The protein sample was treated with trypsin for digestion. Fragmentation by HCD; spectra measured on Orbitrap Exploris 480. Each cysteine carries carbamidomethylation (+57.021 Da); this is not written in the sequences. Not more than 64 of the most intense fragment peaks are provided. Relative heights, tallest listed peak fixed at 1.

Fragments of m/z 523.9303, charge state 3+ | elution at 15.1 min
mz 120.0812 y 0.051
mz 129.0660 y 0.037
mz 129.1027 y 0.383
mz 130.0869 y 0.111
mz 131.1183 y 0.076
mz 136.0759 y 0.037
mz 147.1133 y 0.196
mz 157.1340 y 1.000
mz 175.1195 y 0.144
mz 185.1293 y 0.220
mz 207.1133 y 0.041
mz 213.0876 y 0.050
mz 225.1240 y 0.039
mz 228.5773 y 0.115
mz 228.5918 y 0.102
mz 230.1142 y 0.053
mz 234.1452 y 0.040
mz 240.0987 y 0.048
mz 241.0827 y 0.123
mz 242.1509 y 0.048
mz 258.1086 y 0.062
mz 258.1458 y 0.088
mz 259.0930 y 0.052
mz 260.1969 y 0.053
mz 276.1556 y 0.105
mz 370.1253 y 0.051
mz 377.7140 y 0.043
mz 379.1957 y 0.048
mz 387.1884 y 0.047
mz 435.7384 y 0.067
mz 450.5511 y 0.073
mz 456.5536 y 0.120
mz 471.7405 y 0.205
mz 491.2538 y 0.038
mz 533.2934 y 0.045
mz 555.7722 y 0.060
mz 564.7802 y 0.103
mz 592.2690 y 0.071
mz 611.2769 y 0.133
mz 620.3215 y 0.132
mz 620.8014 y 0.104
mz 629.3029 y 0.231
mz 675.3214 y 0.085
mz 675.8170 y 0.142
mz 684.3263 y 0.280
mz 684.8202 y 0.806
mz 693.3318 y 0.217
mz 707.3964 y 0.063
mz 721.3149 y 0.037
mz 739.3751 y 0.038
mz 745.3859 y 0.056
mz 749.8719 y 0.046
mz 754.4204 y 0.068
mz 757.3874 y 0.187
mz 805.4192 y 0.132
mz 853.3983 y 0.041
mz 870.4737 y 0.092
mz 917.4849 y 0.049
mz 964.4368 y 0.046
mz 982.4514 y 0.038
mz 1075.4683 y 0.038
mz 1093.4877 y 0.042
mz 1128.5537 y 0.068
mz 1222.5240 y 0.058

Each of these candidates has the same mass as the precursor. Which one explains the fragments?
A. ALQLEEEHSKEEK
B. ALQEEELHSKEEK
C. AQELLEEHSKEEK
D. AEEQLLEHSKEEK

B

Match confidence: confident
Explained peaks: 129.10 y1-H2O, 130.09 y1-NH3, 147.11 y1, 157.13 a2, 185.13 b2, 230.11 int. QE-CO, 240.10 int. QE-H2O, 241.08 int. EE-H2O, 242.15 int. LQ, 258.11 int. QE, 258.15 y2-H2O, 259.09 int. EE, 276.16 y2, 379.20 y6++, 387.19 y3-H2O, 435.74 y7++, 491.25 y8-H2O++, 533.29 y4, 555.77 y9-H2O++, 564.78 y9++, 620.32 y5, 629.30 y10++, 684.33 y11-H2O++, 684.82 y11-NH3++, 693.33 y11++, 739.38 y6-H2O, 749.87 y12++, 757.39 y6, 870.47 y7, 1128.55 y9